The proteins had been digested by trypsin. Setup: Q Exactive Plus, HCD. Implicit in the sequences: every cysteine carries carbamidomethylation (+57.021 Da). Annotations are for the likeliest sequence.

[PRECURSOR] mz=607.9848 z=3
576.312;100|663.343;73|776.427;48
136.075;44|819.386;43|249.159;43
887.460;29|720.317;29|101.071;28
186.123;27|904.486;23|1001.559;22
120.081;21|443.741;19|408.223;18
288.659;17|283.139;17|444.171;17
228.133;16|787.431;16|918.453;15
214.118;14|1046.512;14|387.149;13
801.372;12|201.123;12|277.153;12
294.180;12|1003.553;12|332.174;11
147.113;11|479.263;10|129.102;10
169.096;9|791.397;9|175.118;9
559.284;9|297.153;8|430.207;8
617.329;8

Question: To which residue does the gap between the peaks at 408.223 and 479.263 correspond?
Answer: A residue mass of 71.037, that of alanine (A), matches the observed gap of 71.040.

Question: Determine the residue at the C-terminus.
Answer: K (lysine).

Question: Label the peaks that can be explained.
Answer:
ion	m/z
y_1	147.113
y_2	294.180
y_3	408.223
y_4	479.263
y_5	576.312
y_5^2	288.659
y_6	663.343
y_6^2	332.174
y_7	776.427
y_8	904.486
y_9	1003.553
b_2	277.153
b_7	720.317
b_8	819.386
b_9	918.453
b_10	1046.512
y_1-18	129.102
y_5-17	559.284
y_8-17	887.460
y_8-18^2	443.741
b_8-18	801.372
a_2	249.159
int. PA	169.096
int. LS	201.123
int. VQ	228.133
int. PAN	283.139
int. PSSD	387.149
int. PANF	430.207
immonium Q	101.071
immonium F	120.081
immonium Y	136.075

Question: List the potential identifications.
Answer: LYGPSSDVVQLSPANFK
Certainty: high

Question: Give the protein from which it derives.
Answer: protein disulfide-isomerase (AXG93_1793s1430, A0A176WGK3), residues 26 to 42 (shared; other genes: 1).

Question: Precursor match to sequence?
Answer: The theoretical m/z is 607.9842, which gives an error of +0.9 ppm.

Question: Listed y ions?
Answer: y1, y2, y3, y4, y5, y6, y7, y8 and y9.

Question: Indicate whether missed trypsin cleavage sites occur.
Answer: No missed cleavages.